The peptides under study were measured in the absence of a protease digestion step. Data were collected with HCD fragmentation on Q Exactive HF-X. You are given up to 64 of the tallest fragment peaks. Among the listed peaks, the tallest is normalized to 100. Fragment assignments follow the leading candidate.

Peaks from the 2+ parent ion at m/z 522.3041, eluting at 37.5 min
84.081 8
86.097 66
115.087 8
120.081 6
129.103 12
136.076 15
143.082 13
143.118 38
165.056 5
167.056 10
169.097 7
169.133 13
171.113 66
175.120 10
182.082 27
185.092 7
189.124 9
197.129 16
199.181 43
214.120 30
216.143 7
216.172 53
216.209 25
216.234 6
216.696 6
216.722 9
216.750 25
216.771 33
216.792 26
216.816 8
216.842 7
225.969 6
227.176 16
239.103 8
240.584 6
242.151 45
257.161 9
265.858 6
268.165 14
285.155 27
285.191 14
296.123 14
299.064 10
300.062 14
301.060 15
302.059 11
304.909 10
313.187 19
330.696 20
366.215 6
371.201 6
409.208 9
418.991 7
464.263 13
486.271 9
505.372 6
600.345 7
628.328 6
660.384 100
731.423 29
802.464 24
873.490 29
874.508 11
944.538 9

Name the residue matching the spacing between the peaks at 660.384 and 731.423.
Measured gap 71.039 versus residue mass 71.037: a match to alanine (A).

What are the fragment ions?
* 175.12 = y1 +R
* 464.26 = y4 +FAA
* 660.38 = y6 +PV
* 330.70 = y6^2
* 731.42 = y7 +A
* 366.22 = y7^2
* 802.46 = y8 +A
* 873.49 = y9 +A
* 944.54 = y10 +A
* 171.11 = b2 +VA
* 242.15 = b3 +A
* 313.19 = b4 +A
* 143.12 = a2
* 285.19 = a4
* 214.12 = internal AAA
* 268.17 = internal APV
* 285.16 = internal AAAA
* 486.27 = internal PVFAA
* 120.08 = immonium F

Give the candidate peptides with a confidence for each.
1. VAAAAPVFAAR: 99%